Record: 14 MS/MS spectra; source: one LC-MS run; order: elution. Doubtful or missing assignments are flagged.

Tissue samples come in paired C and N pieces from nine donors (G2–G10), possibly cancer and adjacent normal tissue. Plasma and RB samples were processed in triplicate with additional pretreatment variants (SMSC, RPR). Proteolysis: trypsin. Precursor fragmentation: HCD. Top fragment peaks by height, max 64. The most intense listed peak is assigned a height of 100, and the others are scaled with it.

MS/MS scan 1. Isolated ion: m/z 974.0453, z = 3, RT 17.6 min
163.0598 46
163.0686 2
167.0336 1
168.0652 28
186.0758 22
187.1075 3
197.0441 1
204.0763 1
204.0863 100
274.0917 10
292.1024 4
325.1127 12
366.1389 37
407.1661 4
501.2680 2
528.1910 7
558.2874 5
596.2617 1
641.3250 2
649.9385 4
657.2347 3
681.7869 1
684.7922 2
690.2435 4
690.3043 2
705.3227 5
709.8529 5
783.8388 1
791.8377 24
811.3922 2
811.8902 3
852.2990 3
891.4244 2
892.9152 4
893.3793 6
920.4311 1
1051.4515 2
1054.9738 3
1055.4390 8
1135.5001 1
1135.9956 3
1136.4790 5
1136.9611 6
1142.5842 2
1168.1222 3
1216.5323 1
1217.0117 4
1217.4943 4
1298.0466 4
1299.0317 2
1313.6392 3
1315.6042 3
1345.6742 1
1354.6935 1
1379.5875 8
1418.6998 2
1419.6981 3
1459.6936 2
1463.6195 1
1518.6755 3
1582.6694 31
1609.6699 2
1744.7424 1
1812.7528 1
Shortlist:
1. DVNC(cam)SVM(ox)GPQEK, glycosylated (about 1541 Da of glycan, composition uncertain), highly likely
Observed mass: 2919.114 Da
Fragment ions: HexNAc oxonium 204.0863 | HexHexNAc oxonium 366.1389 | Y1 1582.6694 | HexNAc-2H2O oxonium 168.0652 | Y1²⁺ 791.8377 | HexNAc-H2O oxonium 186.0758 | Y0 1379.5875 | Y4²⁺ 1055.4390 | Hex2HexNAc oxonium 528.1910 | Y2²⁺ 893.3793 | y5 558.2874 | y6 705.3227 | Y3³⁺ 649.9385 | a2 187.1075 | y9 1051.4515 | y8 891.4244 | Y0²⁺ 690.3043 | y4 501.2680 | y6-CH4SO 641.3250

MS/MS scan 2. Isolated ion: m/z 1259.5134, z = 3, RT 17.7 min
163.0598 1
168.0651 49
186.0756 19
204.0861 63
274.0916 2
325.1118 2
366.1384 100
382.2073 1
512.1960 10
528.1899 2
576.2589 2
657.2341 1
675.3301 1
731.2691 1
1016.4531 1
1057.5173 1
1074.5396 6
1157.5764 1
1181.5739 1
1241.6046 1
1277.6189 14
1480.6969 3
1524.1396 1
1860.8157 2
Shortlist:
1. N(HexNAc7Hex7Fuc1)ATLVNEADK, highly likely
Formula: C148H246N20O92
Intensity explained: 94%
Bonds covered: 2 of 9
Observed mass: 3775.518 Da
Fragment ions: HexHexNAc oxonium 366.1384 | HexNAc oxonium 204.0861 | HexNAc-2H2O oxonium 168.0651 | HexNAc-H2O oxonium 186.0756 | Y1 1277.6189 | HexHexNAcFuc oxonium 512.1960 | Y0 1074.5396 | Y2 1480.6969 | Hex2HexNAc oxonium 528.1899 | y5 576.2589 | y6 675.3301 | b4-H2O 382.2073

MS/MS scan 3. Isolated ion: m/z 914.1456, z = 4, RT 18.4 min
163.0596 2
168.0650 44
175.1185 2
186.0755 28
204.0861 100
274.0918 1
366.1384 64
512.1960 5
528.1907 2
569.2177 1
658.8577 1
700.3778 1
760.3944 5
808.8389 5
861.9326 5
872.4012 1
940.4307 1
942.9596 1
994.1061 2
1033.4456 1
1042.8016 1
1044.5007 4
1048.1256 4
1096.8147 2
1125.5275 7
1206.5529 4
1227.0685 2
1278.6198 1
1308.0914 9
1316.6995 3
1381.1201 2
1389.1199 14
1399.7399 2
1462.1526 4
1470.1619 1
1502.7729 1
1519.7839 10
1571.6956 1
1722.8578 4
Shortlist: not identified
Observed mass: 3652.553 Da

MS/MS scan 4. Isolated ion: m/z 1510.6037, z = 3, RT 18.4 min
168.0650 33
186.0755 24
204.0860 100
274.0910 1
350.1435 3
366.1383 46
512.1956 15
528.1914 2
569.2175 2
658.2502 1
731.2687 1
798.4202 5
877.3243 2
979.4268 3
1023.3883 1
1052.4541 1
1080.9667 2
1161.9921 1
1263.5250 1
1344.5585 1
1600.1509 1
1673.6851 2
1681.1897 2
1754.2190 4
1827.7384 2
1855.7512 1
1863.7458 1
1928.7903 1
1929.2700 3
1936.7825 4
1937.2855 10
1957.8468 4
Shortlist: no reliable match
Observed mass: 4528.789 Da

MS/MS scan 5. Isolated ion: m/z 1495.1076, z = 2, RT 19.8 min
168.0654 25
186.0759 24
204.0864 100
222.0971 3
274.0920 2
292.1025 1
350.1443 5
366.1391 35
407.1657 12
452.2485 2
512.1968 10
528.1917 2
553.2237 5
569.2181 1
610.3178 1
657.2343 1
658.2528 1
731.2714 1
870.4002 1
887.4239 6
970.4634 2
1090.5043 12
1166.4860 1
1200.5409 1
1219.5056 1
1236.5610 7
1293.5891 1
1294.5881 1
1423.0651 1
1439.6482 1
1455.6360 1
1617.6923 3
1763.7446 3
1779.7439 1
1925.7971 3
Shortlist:
1. YN(HexNAc5Hex4Fuc1NeuAc1)ASSFAK isolated at M+1, highly likely
Formula: C121H190N16O70
Intensity explained: 85%
Bonds covered: 2 of 7
Observed mass: 2988.201 Da (M+1 peak)
Fragment ions: HexNAc oxonium 204.0864 | HexHexNAc oxonium 366.1391 | HexNAc-2H2O oxonium 168.0654 | HexNAc-H2O oxonium 186.0759 | Y1 1090.5043 | HexHexNAcFuc oxonium 512.1968 | Y1+Fuc 1236.5610 | Y0 887.4239 | Y4 1617.6923 | NeuAc-H2O oxonium 274.0920 | Hex2HexNAc oxonium 528.1917 | y4 452.2485 | Y2+Fuc 1439.6482 | Y2+i 1294.5881 | Y5 1779.7439 | y6 610.3178 | NeuAc oxonium 292.1025 | Y2 1293.5891 | HexHexNAcNeuAc oxonium 657.2343 | Y3 1455.6360

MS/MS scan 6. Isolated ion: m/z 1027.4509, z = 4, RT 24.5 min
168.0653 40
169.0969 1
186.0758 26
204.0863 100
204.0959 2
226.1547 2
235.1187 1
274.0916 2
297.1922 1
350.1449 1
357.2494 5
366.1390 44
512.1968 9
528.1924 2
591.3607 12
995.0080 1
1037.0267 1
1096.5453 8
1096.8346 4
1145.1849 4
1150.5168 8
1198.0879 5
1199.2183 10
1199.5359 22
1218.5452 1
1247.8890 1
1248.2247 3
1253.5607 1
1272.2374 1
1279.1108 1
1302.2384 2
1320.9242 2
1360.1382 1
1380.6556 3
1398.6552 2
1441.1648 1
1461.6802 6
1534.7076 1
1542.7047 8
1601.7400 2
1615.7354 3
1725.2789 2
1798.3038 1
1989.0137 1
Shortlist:
1. APKPVEMVENSTDPHPIK plus an N-glycan near 2118 Da; its composition is open, highly likely
Observed mass: 4105.774 Da
Fragment ions: HexNAc oxonium 204.0863 | HexHexNAc oxonium 366.1390 | HexNAc-2H2O oxonium 168.0653 | HexNAc-H2O oxonium 186.0758 | y5 591.3607 | HexHexNAcFuc oxonium 512.1968 | Y1²⁺ 1096.5453 | y3 357.2494 | Y2²⁺ 1198.0879 | b13-H2O 1380.6556 | b15-NH3 1615.7354 | int. PK 226.1547 | b13 1398.6552 | Hex2HexNAc oxonium 528.1924 | Y4²⁺ 1360.1382 | int. PH 235.1187 | Y3²⁺ 1279.1108 | Y0²⁺ 995.0080 | b2 169.0969 | Y5²⁺ 1441.1648 | Y0 1989.0137 | b3 297.1922 | int. DPH 350.1449

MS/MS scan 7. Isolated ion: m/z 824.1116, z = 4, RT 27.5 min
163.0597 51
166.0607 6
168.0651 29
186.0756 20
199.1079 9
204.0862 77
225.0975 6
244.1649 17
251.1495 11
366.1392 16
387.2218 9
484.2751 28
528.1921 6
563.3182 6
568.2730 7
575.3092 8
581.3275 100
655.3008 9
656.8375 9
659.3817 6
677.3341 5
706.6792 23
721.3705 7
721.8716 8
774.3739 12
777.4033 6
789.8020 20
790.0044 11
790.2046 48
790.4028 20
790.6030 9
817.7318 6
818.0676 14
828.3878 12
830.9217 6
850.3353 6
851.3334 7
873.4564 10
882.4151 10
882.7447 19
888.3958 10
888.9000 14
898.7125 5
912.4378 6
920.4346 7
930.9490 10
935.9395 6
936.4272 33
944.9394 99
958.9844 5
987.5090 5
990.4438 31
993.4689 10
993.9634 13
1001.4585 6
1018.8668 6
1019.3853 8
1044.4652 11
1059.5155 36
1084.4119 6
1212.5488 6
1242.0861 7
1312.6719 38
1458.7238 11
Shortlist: no peptide assigned
Observed mass: 3292.417 Da

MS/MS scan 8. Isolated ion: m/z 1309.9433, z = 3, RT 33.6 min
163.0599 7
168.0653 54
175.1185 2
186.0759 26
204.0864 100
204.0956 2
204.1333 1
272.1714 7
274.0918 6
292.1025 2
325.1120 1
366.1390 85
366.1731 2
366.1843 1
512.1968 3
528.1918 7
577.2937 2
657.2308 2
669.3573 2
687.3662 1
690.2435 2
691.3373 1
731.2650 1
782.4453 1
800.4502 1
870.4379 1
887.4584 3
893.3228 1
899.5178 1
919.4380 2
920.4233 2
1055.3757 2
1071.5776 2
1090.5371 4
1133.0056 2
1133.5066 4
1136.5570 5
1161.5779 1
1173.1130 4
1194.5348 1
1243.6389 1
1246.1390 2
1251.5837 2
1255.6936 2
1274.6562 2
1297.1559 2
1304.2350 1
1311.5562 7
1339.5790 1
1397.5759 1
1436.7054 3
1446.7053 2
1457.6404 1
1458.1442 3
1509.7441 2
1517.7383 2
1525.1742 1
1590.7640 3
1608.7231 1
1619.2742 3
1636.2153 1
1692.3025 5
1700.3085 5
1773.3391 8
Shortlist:
1. SLTQGSLIVGDLAPVNGTSQGK carrying about 1785 Da of N-glycan of unsettled composition, taking the precursor as the M+1 isotope peak, highly likely
Observed mass: 3926.808 Da
Fragment ions: HexNAc oxonium 204.0864 | HexHexNAc oxonium 366.1390 | HexNAc-2H2O oxonium 168.0653 | HexNAc-H2O oxonium 186.0759 | Hex2HexNAc oxonium 528.1918 | Y1²⁺ 1173.1130 | y9 887.4584 | Y4²⁺ 1436.7054 | Y5²⁺ 1517.7383 | b13 1255.6936 | b11 1071.5776 | Y2²⁺ 1274.6562 | y6 577.2937 | b7-H2O 669.3573 | y13 1243.6389 | y9-NH3 870.4379 | b7 687.3662 | b9 899.5178 | b8 800.4502 | y2 204.1333 | y7 691.3373 | b8-H2O 782.4453

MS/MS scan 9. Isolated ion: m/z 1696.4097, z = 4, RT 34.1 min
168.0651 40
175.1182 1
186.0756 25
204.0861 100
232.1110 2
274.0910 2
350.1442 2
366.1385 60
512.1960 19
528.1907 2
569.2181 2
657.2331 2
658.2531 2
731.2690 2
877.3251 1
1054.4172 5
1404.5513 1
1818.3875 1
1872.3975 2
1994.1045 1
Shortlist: unknown
Observed mass: 6781.610 Da

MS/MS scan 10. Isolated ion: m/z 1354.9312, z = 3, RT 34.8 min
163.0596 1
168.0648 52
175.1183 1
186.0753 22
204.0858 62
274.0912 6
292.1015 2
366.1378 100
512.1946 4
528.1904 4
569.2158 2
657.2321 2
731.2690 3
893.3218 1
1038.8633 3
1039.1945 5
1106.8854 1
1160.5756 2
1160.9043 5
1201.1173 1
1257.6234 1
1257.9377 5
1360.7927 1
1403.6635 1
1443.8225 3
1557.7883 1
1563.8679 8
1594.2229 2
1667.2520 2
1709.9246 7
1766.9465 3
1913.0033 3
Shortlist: not identified
Observed mass: 4061.772 Da

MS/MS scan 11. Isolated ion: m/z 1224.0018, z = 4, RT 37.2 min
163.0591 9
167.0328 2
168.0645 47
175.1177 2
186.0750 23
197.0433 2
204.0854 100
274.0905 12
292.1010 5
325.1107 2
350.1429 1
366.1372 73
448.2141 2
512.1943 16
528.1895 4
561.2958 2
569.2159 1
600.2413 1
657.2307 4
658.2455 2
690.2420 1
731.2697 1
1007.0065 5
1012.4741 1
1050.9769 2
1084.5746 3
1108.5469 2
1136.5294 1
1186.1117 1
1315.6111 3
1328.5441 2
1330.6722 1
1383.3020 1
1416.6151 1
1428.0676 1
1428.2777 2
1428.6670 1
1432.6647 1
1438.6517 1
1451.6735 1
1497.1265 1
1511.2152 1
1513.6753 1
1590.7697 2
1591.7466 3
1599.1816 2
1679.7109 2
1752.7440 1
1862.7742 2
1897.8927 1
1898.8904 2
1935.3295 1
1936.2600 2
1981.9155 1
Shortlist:
1. N(HexNAc7Hex7Fuc1NeuAc1)FSVQWNQIFSENER isolated at M+2, highly likely
Formula: C199H308N32O109
Intensity explained: 81%
Bonds covered: 3 of 14
Observed mass: 4891.978 Da (M+2 peak)
Fragment ions: HexNAc oxonium 204.0854 | HexHexNAc oxonium 366.1372 | HexNAc-2H2O oxonium 168.0645 | HexNAc-H2O oxonium 186.0750 | HexHexNAcFuc oxonium 512.1943 | NeuAc-H2O oxonium 274.0905 | NeuAc oxonium 292.1010 | Hex2HexNAc oxonium 528.1895 | HexHexNAcNeuAc oxonium 657.2307 | Y1²⁺ 1050.9769 | Y0+i 1898.8904 | b4 448.2141 | y1 175.1177 | Y0 1897.8927 | y11-H2O 1432.6647 | y9 1136.5294

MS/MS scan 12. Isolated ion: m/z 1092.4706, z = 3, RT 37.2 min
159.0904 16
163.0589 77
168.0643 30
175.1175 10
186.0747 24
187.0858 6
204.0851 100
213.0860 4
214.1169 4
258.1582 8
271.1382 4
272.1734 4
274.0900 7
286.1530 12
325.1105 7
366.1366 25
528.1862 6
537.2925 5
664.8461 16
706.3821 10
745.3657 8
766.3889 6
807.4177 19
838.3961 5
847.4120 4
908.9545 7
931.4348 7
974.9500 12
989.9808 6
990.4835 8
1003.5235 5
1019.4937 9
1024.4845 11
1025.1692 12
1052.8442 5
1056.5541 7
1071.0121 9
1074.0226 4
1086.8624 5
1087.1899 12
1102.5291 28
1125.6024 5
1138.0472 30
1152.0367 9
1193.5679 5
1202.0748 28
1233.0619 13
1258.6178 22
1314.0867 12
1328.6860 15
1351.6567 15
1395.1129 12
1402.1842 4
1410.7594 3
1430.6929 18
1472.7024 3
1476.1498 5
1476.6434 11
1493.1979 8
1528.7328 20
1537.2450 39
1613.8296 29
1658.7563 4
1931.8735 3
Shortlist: unidentified
Observed mass: 3274.390 Da

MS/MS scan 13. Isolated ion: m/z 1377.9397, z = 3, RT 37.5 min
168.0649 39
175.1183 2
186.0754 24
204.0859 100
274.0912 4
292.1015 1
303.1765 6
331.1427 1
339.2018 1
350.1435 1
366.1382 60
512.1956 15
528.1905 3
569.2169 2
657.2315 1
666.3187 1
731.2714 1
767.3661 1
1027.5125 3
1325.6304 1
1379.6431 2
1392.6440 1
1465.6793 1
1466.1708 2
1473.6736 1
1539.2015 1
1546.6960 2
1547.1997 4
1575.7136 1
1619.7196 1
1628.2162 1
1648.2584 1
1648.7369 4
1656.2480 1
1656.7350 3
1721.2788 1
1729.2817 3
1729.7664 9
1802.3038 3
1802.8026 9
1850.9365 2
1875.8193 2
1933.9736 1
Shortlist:
1. GLC(cam)VLSVGANLTTFDGAR plus an N-glycan near 2280 Da; its composition is open, taking the precursor as the M+1 isotope peak, highly likely
Observed mass: 4130.797 Da
Fragment ions: HexNAc oxonium 204.0859 | HexHexNAc oxonium 366.1382 | HexNAc-2H2O oxonium 168.0649 | HexNAc-H2O oxonium 186.0754 | HexHexNAcFuc oxonium 512.1956 | y3 303.1765 | Hex2HexNAc oxonium 528.1905 | Y1²⁺ 1027.5125 | y1 175.1183 | Y0 1850.9365 | y7 767.3661 | b3 331.1427 | y6 666.3187

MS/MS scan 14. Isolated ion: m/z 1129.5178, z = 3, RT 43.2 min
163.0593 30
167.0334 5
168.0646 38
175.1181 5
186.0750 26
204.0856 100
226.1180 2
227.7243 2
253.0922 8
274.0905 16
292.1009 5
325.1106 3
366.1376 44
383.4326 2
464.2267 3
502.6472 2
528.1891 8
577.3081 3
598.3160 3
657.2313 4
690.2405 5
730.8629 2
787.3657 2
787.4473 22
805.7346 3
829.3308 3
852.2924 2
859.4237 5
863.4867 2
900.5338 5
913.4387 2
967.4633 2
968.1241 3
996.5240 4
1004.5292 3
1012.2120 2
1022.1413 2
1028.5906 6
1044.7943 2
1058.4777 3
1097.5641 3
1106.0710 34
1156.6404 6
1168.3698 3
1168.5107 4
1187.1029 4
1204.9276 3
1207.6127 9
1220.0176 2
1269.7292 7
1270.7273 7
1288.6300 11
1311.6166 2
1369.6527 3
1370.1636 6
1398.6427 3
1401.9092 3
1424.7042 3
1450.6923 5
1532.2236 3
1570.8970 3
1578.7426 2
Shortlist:
1. DHNATSILQQLPLLSAMR with an N-glycan of about 1378 Da, composition not settled, highly likely
Observed mass: 3385.532 Da
Fragment ions: HexNAc oxonium 204.0856 | HexHexNAc oxonium 366.1376 | HexNAc-2H2O oxonium 168.0646 | Y1²⁺ 1106.0710 | HexNAc-H2O oxonium 186.0750 | y7 787.4473 | Y3²⁺ 1288.6300 | Y2²⁺ 1207.6127 | Hex2HexNAc oxonium 528.1891 | b2 253.0922 | y11+i 1270.7273 | y11 1269.7292 | Y4²⁺+i 1370.1636 | y9 1028.5906 | y10 1156.6404 | Y5²⁺ 1450.6923 | y8 900.5338 | y1 175.1181 | Y3³⁺ 859.4237 | y4 464.2267 | Y4²⁺ 1369.6527 | Y0²⁺ 1004.5292 | y14 1570.8970 | y5 577.3081 | Y4³⁺ 913.4387 | Y5³⁺ 967.4633